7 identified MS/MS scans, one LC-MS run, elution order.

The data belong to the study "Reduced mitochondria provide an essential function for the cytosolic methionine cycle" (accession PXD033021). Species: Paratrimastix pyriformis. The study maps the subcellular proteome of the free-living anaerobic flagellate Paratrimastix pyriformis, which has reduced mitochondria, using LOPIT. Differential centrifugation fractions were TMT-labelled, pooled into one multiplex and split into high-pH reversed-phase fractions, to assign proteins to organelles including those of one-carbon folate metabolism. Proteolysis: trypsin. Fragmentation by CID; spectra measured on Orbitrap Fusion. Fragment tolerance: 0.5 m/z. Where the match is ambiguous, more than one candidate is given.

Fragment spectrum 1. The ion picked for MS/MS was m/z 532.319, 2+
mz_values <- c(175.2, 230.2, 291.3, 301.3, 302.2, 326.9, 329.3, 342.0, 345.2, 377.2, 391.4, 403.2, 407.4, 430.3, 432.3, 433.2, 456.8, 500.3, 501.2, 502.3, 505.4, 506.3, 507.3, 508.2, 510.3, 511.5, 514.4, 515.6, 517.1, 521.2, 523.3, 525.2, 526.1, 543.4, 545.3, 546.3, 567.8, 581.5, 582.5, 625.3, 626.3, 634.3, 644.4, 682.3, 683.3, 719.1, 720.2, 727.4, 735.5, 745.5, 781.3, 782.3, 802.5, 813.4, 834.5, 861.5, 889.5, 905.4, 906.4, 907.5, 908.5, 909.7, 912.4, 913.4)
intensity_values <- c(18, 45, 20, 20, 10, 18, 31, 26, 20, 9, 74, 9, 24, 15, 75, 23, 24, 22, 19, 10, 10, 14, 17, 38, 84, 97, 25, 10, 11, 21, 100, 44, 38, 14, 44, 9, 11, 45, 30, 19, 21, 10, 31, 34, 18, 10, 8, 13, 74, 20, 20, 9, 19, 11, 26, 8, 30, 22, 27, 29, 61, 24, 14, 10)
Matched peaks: 175.2 [y1 +R] | 521.2 [y5] | 634.3 [y6 +L] | 735.5 [y7 +T] | 329.3 [b1 +[TMT6plex]-V] | 430.3 [b2 +T] | 543.4 [b3 +L] | 644.4 [b4 +T] | 745.5 [b5 +T] | 802.5 [b6 +G] | 889.5 [b7 +S] | 403.2 [y4-17] | 525.2 [b3-18] | 301.3 [a1] | 523.3 [prec-18^2+]
Candidate sequences:
1) [TMT6plex]-VTLTTGSR (confidence 99%)
Elemental formula: C42[13C]4H83N12[15N]O15 | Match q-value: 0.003 | Species: Paratrimastix pyriformis

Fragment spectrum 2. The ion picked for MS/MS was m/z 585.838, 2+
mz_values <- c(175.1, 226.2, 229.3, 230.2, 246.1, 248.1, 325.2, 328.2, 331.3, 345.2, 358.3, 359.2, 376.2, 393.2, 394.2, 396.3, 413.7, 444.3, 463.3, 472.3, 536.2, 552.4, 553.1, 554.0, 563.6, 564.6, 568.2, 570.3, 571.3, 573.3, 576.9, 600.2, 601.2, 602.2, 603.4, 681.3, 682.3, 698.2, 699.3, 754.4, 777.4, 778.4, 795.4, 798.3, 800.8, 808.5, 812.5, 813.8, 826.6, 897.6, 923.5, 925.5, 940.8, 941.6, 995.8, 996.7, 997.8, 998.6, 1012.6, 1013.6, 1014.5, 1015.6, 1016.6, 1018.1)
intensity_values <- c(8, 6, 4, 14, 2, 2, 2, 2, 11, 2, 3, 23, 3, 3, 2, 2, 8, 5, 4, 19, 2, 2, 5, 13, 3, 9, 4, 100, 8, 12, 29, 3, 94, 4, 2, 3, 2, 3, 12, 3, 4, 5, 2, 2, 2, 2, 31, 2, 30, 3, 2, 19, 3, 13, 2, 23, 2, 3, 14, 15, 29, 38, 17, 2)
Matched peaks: 175.1 [y1 +R] | 246.1 [y2 +A] | 345.2 [y3 +V] | 570.3 [y5 +PQ] | 699.3 [y6 +E] | 812.5 [y7 +I] | 359.2 [b1 +[TMT6plex]-E] | 472.3 [b2 +I] | 601.2 [b3 +E] | 826.6 [b5 +PQ] | 925.5 [b6 +V] | 996.7 [b7 +A] | 552.4 [y5-18] | 331.3 [a1] | 444.3 [a2] | 573.3 [a3] | 897.6 [a6] | 576.9 [prec-18^2+] | 571.3 [y5 isotope] | 602.2 [b3 isotope] | 997.8 [b7 isotope]
Candidate sequences:
1) [TMT6plex]-EIEPQVAR (confidence 99%)
Elemental formula: C48[13C]4H88N13[15N]O16 | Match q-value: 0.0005 | Species: Paratrimastix pyriformis

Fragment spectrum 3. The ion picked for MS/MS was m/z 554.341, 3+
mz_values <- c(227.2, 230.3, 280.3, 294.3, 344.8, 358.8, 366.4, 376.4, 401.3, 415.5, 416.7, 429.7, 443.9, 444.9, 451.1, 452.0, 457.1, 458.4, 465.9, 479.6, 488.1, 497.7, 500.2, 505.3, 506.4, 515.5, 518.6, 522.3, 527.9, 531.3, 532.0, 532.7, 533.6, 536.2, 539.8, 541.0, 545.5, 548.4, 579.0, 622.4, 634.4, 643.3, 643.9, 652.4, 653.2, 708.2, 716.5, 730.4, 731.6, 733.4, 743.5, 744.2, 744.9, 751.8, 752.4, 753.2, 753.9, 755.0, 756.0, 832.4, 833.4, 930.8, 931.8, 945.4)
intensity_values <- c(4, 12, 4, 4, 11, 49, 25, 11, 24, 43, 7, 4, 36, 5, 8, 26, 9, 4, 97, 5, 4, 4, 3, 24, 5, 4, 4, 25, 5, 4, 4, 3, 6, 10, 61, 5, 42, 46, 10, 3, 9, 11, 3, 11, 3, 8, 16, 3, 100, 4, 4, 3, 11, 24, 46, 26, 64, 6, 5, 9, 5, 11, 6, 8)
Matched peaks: 376.4 [y1 +K[TMT6plex]] | 505.3 [y2 +E] | 634.4 [y3 +E] | 731.6 [y4 +P] | 366.4 [y4^2+] | 832.4 [y5 +T] | 716.5 [b2 +[TMT6plex]-K[TMT6plex]E] | 358.8 [b2^2+] | 415.5 [b3^2+ +L] | 930.8 [b4 +T] | 465.9 [b4^2+] | 579.0 [b6^2+ +PE] | 643.3 [b7^2+ +E] | 457.1 [b4-18^2+] | 548.4 [prec-18^3+] | 506.4 [y2 isotope] | 833.4 [y5 isotope] | 931.8 [b4 isotope]
Candidate sequences:
1) [TMT6plex]-K[TMT6plex]ELTPEEK[TMT6plex] (confidence 99%)
Elemental formula: C66[13C]12H132N13[15N]3O22 | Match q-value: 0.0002 | Species: Paratrimastix pyriformis

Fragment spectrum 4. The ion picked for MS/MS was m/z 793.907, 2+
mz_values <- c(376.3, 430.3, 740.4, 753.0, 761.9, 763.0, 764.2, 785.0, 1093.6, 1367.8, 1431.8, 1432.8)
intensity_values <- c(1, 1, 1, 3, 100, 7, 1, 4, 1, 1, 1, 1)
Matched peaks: 376.3 [y1 +K[TMT6plex]] | 430.3 [b2 +[TMT6plex]-SL] | 785.0 [prec-18^2+]
Candidate sequences:
1) [TMT6plex]-SLSSM[Oxidation]NC[Carbamidomethyl]WK[TMT6plex] (confidence 90%)
Elemental formula: C62[13C]8H113N15[15N]2O20S2 | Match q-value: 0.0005 | Species: Paratrimastix pyriformis

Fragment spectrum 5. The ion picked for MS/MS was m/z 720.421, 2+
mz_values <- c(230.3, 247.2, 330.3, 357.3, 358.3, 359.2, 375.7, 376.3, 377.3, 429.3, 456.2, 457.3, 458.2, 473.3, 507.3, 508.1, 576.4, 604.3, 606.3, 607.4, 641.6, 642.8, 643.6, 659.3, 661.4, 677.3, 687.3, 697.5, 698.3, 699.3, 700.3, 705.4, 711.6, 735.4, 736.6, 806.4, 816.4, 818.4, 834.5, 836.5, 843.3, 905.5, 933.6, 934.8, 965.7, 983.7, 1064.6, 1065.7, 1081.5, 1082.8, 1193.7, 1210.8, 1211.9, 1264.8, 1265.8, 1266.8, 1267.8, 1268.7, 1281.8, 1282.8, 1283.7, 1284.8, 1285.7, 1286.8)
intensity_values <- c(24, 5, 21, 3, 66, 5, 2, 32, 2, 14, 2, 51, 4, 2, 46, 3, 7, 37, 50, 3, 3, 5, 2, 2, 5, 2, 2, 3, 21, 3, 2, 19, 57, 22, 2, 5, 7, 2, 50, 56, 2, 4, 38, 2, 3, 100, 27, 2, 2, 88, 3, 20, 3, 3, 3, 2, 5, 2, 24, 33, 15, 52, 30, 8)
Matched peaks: 376.3 [y1 +K[TMT6plex]] | 507.3 [y2 +M] | 606.3 [y3 +V] | 735.4 [y4 +E] | 836.5 [y5 +T] | 983.7 [y6 +F] | 1082.8 [y7 +V] | 358.3 [b1 +[TMT6plex]-Q] | 457.3 [b2 +V] | 604.3 [b3 +F] | 705.4 [b4 +T] | 834.5 [b5 +E] | 933.6 [b6 +V] | 1064.6 [b7 +M] | 818.4 [y5-18] | 965.7 [y6-18] | 816.4 [b5-18] | 330.3 [a1] | 429.3 [a2] | 576.4 [a3] | 711.6 [prec-18^2+] | 359.2 [b1 isotope] | 377.3 [y1 isotope] | 458.2 [b2 isotope] | 508.1 [y2 isotope] | 607.4 [y3 isotope] | 736.6 [y4 isotope]
Candidate sequences:
1) [TMT6plex]-QVFTEVMK[TMT6plex] (confidence 99%)
Elemental formula: C60[13C]8H112N12[15N]2O17S | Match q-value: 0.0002 | Species: Paratrimastix pyriformis

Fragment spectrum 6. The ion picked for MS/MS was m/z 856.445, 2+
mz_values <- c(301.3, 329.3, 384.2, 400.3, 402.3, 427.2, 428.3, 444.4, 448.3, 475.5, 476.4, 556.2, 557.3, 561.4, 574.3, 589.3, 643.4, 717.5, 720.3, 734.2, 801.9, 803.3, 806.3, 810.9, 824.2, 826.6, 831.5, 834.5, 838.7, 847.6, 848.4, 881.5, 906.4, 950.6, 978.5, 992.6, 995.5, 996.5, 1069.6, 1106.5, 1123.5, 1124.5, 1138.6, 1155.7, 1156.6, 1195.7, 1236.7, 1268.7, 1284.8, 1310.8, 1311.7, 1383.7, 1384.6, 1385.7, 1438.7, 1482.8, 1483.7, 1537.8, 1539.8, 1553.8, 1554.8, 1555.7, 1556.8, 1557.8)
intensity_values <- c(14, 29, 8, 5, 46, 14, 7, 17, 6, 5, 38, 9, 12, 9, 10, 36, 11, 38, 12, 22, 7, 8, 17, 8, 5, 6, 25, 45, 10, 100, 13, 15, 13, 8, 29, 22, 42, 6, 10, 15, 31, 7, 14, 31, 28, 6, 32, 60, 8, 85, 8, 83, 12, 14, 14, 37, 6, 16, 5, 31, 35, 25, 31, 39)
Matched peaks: 402.3 [y3 +QVR] | 574.3 [y5 +GD] | 734.2 [y6 +C[Carbamidomethyl]] | 881.5 [y7 +F] | 995.5 [y8 +N] | 1123.5 [y9 +Q] | 1236.7 [y10 +L] | 1383.7 [y11 +F] | 329.3 [b1 +[TMT6plex]-V] | 476.4 [b2 +F] | 589.3 [b3 +L] | 717.5 [b4 +Q] | 831.5 [b5 +N] | 1138.6 [b7 +FC[Carbamidomethyl]] | 1195.7 [b8 +G] | 1310.8 [b9 +D] | 1438.7 [b10 +Q] | 1537.8 [b11 +V] | 384.2 [y3-18] | 557.3 [y5-17] | 1106.5 [y9-17] | 301.3 [a1] | 448.3 [a2] | 561.4 [a3] | 950.6 [a6] | 978.5 [b6 or y8-17] | 847.6 [prec-18^2+] | 996.5 [y8 isotope] | 1124.5 [y9 isotope] | 1311.7 [b9 isotope] | 1384.6 [y11 isotope]
Candidate sequences:
1) [TMT6plex]-VFLQNFC[Carbamidomethyl]GDQVR (confidence 99%)
Elemental formula: C73[13C]4H119N20[15N]O21S | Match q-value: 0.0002 | Species: Paratrimastix pyriformis

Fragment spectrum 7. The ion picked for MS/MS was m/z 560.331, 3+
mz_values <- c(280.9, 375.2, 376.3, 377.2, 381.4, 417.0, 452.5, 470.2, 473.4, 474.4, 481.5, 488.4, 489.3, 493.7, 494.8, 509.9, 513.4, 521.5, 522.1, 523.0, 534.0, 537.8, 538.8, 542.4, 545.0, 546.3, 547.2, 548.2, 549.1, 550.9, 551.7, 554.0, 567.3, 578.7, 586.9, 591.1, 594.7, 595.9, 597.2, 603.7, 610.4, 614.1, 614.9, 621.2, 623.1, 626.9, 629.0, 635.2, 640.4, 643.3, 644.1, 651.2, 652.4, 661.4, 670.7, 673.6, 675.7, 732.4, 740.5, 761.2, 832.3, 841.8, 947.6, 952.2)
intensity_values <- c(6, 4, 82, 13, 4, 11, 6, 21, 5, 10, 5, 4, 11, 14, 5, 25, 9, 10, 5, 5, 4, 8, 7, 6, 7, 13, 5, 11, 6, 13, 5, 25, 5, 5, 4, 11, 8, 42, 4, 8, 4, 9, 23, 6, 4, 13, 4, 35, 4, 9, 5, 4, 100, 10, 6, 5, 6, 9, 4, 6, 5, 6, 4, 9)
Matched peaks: 376.3 [y1 +K[TMT6plex]] | 489.3 [y2 +L] | 546.3 [y3 +G] | 661.4 [y4 +D] | 732.4 [y5 +A] | 513.4 [b3 +[TMT6plex]-AIV] | 417.0 [b6^2+ +TFA] | 947.6 [b7 +D] | 474.4 [b7^2+] | 509.9 [b8^2+ +A] | 567.3 [b9^2+ +D] | 595.9 [b10^2+ +G] | 652.4 [b11^2+ +L] | 643.3 [b11-18^2+ or y4-18] | 377.2 [y1 isotope] | 547.2 [y3 isotope]
Candidate sequences:
1) [TMT6plex]-AIVTFADADGLK[TMT6plex] (confidence 99%)
Elemental formula: C71[13C]8H129N15[15N]2O22 | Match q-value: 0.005 | Species: Paratrimastix pyriformis